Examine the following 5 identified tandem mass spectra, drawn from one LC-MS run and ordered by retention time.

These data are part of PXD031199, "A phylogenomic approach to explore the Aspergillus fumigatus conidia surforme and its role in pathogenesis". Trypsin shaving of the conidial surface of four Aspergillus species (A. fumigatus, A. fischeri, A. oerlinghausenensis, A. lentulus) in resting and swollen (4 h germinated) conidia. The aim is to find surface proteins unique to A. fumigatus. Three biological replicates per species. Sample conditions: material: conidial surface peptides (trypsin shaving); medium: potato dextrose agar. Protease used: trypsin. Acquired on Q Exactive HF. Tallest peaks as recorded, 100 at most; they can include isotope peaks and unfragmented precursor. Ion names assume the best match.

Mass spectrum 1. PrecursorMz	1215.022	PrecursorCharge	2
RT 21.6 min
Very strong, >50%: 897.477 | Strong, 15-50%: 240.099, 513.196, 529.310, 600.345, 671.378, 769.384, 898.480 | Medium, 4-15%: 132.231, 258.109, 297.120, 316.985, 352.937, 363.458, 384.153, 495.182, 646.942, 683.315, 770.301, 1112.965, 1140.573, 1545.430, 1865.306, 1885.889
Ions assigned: 240.099: b2-H2O, 258.109: b2, 297.120: b3-H2O, 384.153: b4-H2O, 513.196: b5-H2O, 529.310: y4, 600.345: y5, 671.378: y6, 770.301: b7-H2O, 897.477: y8, 898.480: y8 13C, 1140.573: y10
ID: EQGSEQEEQDEQDPEAAPERK, 90%

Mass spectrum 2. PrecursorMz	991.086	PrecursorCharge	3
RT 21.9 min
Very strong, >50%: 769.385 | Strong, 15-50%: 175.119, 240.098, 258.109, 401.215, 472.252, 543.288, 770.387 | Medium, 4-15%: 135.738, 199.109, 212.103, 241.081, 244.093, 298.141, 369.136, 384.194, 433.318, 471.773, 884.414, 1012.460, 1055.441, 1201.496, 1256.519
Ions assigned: 175.119: y1, 240.098: b2-H2O, 241.081: b2-NH3, 244.093: int(QD), 258.109: b2, 298.141: int(PEA), 401.215: y3, 472.252: y4, 543.288: y5, 769.385: y7, 770.387: y7 13C, 884.414: y8, 1055.441: b9-NH3
ID: QEQEREQGSEQEEQDEQDPEAAPER, 90%

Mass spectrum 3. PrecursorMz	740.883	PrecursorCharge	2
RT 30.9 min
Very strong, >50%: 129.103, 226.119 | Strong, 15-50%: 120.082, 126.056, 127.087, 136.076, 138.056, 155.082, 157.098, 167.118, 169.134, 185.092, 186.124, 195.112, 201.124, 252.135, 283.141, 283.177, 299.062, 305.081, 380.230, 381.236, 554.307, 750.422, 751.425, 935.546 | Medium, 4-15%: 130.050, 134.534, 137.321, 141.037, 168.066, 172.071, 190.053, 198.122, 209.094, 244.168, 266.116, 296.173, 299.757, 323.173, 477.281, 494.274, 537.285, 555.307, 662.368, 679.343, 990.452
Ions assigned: 190.053: b1, 305.081: b2, 537.285: y5-NH3, 554.307: y5, 555.307: y5 13C, 750.422: y7, 751.425: y7 13C, 935.546: y9
ID: (ac)-M(ox)DLQGKPVPPGQR, 90%

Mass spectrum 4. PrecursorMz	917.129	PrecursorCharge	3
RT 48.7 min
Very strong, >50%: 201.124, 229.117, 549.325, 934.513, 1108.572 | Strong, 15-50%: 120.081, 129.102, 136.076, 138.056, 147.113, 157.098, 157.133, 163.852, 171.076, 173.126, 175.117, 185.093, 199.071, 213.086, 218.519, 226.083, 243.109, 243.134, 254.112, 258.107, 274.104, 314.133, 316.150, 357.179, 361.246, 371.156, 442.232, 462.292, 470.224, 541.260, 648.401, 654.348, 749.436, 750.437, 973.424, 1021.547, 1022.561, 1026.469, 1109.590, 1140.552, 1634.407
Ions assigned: 129.102: y1-H2O, 147.113: y1, 157.098: int(GV), 185.093: int(SP), 201.124: a2, 229.117: b2, 243.109: int(NQ), 243.134: int(IE), 274.104: int(SEG), 314.133: int(PSE), 316.150: b3, 357.179: int(IEN), 361.246: y3, 371.156: int(PSEG), 462.292: y4, 470.224: int(PSEGV), 541.260: int(PSEGVA), 549.325: y5, 648.401: y6, 749.436: y7, 750.437: y7 13C, 934.513: y9, 1021.547: y10, 1026.469: b11-H2O, 1108.572: y11
ID: VESTSPSEGVAIIENQSSGQTVSTTLK, 90%

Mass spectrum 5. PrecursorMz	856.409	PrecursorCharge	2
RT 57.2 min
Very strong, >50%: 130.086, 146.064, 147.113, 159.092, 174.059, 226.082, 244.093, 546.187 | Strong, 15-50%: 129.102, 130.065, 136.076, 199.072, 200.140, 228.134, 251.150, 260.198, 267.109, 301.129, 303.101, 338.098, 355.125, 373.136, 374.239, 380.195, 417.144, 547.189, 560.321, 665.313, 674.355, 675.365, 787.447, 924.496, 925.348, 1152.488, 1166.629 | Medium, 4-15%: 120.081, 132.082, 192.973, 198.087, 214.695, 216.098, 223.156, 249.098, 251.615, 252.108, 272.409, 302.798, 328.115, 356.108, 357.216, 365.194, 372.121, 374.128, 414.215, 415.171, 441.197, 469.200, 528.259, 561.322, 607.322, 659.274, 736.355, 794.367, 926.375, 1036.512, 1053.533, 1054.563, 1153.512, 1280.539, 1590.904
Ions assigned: 129.102: y1-H2O, 130.086: y1-NH3, 146.064: a1, 147.113: y1, 159.092: imm(W), 174.059: b1, 200.140: int(LN-CO), 216.098: int(EN-CO), 223.156: int(HL-CO), 226.082: int(EN-H2O), 228.134: int(LN), 244.093: int(EN), 249.098: int(EH-H2O), 251.150: int(HL), 260.198: y2, 267.109: int(EH), 301.129: int(NW), 303.101: b2, 355.125: int(ENE-H2O), 357.216: y3-NH3, 365.194: int(HLN), 373.136: int(ENE), 374.239: y3, 380.195: int(LEH), 414.215: int(LNW), 415.171: int(NWN), 417.144: b3, 528.259: int(LNWN), 546.187: b4, 547.189: b4 13C, 560.321: y4, 561.322: y4 13C, 659.274: b5, 674.355: y5, 675.365: y5 13C, 787.447: y6, 924.496: y7, 1036.512: y8-NH3, 1053.533: y8, 1152.488: b9, 1166.629: y9
ID: (ac)-MENELEHLNWNIK, 99%